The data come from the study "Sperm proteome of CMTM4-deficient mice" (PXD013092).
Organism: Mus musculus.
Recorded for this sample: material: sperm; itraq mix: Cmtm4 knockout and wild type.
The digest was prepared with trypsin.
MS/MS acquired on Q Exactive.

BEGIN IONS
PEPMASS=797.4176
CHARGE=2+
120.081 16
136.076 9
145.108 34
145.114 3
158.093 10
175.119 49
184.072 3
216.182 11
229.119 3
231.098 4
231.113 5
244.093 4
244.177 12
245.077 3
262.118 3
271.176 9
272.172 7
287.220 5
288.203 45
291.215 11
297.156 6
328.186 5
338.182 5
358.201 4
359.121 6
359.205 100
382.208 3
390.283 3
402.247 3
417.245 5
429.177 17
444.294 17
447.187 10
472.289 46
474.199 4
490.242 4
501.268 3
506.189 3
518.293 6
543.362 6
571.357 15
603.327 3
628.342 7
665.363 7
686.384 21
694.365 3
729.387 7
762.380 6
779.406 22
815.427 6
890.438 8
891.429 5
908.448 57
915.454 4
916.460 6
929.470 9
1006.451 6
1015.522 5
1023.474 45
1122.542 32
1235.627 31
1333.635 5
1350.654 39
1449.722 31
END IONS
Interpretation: [iTRAQ4plex]-VDLVDENFTELR
Est. probability: 99%
PTMs: an iTRAQ 4-plex tag on the N-terminus
Molecular formula: C67[13C]3H112N17[15N]O24
Theoretical neutral mass: 1592.8168 Da
Precursor mass error: +2.4 ppm
Share of listed intensity explained: 81%
Backbone bonds with an ion: 11 of 11
From protein: Ubiquitin-conjugating enzyme E2 K (Ube2k, P61087)
Position in protein: 29-40
Organism: Mus musculus
Precursor neutral mass: 1592.821 Da
Stretches of unproven order: none
Peak annotations: 120.08 [imm. F]; 145.11 [tag ion]; 158.09 [y1-17]; 175.12 [y1]; 216.18 [a1]; 229.12 [DL internal]; 231.10 [TE internal]; 244.09 [EN internal]; 244.18 [b1]; 245.08 [DE internal]; 262.12 [NF internal]; 271.18 [y2-17]; 288.20 [y2]; 328.19 [DLV internal]; 359.12 [DEN internal]; 359.21 [b2]; 417.25 [y3]; 444.29 [a3]; 472.29 [b3]; 501.27 [y4-17]; 506.19 [DENF internal]; 518.29 [y4]; 543.36 [a4]; 571.36 [b4]; 665.36 [y5]; 686.38 [b5]; 762.38 [y6-17]; 779.41 [y6]; 815.43 [b6]; 890.44 [y7-18]; 891.43 [y7-17]; 908.45 [y7]; 929.47 [b7]; 1006.45 [y8-17]; 1023.47 [y8]; 1122.54 [y9]; 1235.63 [y10]; 1333.64 [y11-17]; 1350.65 [y11]